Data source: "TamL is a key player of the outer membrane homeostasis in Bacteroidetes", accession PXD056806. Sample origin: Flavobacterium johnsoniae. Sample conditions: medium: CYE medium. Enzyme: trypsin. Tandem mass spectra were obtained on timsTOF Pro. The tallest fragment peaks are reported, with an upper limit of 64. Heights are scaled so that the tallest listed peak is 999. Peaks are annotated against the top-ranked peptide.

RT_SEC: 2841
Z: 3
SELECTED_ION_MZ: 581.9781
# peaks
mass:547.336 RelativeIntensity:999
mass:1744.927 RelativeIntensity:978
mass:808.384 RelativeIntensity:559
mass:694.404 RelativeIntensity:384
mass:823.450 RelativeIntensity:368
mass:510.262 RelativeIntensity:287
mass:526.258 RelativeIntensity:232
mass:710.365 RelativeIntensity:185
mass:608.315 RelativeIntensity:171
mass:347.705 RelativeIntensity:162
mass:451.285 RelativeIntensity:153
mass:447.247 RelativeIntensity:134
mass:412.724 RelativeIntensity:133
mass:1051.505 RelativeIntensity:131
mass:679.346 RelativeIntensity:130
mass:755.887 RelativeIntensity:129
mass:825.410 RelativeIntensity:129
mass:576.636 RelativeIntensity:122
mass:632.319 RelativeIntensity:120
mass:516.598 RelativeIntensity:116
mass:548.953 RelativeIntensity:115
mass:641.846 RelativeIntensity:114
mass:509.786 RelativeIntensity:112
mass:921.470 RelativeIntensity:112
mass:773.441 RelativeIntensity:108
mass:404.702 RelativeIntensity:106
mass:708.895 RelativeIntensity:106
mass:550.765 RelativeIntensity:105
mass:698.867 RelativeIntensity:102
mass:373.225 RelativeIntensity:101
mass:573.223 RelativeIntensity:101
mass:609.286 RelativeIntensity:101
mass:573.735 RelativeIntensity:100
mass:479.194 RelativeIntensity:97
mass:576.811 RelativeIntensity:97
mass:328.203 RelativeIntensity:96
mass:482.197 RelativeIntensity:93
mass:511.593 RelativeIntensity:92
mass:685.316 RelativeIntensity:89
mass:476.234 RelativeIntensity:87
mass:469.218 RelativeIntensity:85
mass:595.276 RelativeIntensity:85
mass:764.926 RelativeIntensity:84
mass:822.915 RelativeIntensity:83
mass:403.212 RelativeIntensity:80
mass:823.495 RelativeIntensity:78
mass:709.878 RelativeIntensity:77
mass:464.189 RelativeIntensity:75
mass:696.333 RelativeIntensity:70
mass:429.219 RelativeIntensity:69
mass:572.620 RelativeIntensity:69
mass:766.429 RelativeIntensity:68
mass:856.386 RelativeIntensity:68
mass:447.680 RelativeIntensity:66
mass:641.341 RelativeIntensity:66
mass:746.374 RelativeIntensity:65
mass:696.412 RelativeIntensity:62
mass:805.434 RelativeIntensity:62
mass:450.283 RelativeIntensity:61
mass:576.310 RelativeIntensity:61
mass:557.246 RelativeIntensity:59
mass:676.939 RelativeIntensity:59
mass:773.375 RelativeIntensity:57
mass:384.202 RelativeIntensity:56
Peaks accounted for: 347.705 y5++; 373.225 int. PFK; 404.702 b7++; 450.283 y3; 482.197 int. HQSE; 547.336 y4; 548.953 y13+++; 576.310 prec-NH3+++; 576.811 y9++; 632.319 y10-NH3++; 679.346 b6; 694.404 y5; 805.434 y6-H2O; 808.384 b7; 822.915 y13++; 823.450 y6; 921.470 b8
Interpretation: VVQHQSEIEFPFKR
Match probability: 0.99
Next best: none close
Mods: none
Elemental formula: C80H122N22O22
Calculated monoisotopic mass: 1742.9104 Da
Backbone bonds with an ion: 8 of 13
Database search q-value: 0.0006